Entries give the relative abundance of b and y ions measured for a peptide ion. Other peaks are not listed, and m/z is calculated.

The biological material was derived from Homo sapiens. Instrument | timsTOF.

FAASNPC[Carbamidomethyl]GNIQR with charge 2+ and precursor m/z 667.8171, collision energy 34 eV
303.178 326 y2
377.182 214 b4
416.262 172 y3
491.225 303 b5
530.305 147 y4
587.326 185 y5
588.278 329 b6
747.357 287 y6
844.409 999 y7
958.452 198 y8
1032.457 188 b10
1045.484 214 y9
1116.521 118 y10
1187.559 86 y11

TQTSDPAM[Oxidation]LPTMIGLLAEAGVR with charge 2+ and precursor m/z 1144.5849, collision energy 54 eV
331.161 153 b3
402.246 100 y4
418.193 401 b4
531.289 258 y5
533.220 416 b5
602.326 999 y6
630.273 593 b6
701.310 268 b7
715.410 421 y7
848.345 349 b8
885.515 344 y9
961.430 583 b9
1290.570 215 b12
1327.740 253 y13

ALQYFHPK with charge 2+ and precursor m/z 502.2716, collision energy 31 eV
244.166 601 y2
313.187 666 b3
381.224 999 y3
528.293 609 y4
691.356 699 y5
819.415 755 y6

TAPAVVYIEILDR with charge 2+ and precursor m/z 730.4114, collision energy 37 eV
341.182 490 b4
440.250 503 b5
516.314 327 y4
645.357 183 y5
758.441 999 y6
921.504 614 y7
1020.572 529 y8
1119.641 340 y9
1190.678 548 y10
1287.731 490 y11

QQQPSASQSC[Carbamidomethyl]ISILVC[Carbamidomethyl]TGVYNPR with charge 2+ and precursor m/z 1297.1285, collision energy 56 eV
257.124 925 b2
385.183 999 b3
386.215 598 y3
549.278 401 y4
640.305 262 b6
705.368 311 y6
855.396 410 b8
966.446 164 y8
1065.515 205 y9
1102.458 573 b10
1178.599 360 y10
1528.742 418 b14
1627.811 377 b15

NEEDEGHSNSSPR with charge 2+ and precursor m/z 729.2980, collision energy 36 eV
359.204 618 y3
446.236 999 y4
488.162 381 b4
560.279 93 y5
617.205 279 b5
647.311 457 y6
674.226 322 b6
784.370 525 y7
811.285 466 b7
841.391 550 y8
898.317 449 b8
970.434 254 y9
1012.360 449 b9
1085.461 508 y10
1214.503 525 y11